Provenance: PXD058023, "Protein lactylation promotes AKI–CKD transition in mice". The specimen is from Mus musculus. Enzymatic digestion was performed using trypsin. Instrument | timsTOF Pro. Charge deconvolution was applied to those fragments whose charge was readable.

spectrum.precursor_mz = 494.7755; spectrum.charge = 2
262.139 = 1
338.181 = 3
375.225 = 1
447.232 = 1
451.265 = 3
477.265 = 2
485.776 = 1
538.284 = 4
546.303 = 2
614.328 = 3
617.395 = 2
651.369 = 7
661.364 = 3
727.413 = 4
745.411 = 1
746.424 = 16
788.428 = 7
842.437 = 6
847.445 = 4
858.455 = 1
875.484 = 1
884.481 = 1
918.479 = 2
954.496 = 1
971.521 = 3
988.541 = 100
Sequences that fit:
1. K[+72.0211]HIYIDK	75%
Measured neutral mass: 987.536 Da
Fragment assignments:
y2+ 262.14
y3+ 375.23
y4+ 538.28
y5+ 651.37
y6+ 788.43
b2+ 338.18
b3+ 451.27
b4+ 614.33
b5+ 727.41
b6+ 842.44
p+ 988.54